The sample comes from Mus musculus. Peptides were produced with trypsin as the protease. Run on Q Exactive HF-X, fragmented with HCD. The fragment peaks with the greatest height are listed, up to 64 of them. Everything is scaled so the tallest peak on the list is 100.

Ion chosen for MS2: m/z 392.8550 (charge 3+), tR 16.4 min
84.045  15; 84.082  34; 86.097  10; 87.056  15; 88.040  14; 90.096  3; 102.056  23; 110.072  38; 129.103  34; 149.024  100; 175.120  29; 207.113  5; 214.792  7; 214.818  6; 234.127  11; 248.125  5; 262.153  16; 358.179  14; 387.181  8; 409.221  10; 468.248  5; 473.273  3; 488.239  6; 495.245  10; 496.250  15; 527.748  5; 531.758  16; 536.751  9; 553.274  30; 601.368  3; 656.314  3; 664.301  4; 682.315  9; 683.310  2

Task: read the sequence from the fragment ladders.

At charge 3+, a precursor m/z of 392.8550 gives a neutral mass of 1175.543 Da.

y-ion series, C-terminus onward, starting at 19.018 (water plus a proton):
y1 175.120: +156.102 = R
y2 262.153: +87.033 = S
y3 409.221: +147.068 = F
y4 496.250: +87.029 = S
y5 553.274: +57.024 = G
y6 682.315: +129.041 = E
The gap from the last y ion to the whole peptide (MH+) is 494.24, which corresponds to an unread stretch

Start at 1.007 (a proton) and follow the b series from the N-terminus:
b? 358.179: +357.172 = an unread stretch
b? 495.245: +137.066 = H

What the steps support is [gap 357.172]HEGSFSR; they leave the rest open.

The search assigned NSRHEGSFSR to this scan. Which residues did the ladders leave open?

NSR weighs 357.176, for the gap of 357.172.
The whole peptide comes to 1175.543 Da, against 1175.543 measured.

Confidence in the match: 0.99
Interpreted peaks: y1 (175.120), y2 (262.153), y3 (409.221), y4 (496.250), y5 (553.274), y6 (682.315), y8^2+ (488.239), y9^2+ (531.758), b3 (358.179), b4 (495.245), b4^2+ (248.125), y6-H2O (664.301), a1 (87.056), precursor-NH3^3+ (387.181), imm(E-H2O) (84.045), imm(E) (102.056), imm(H) (110.072)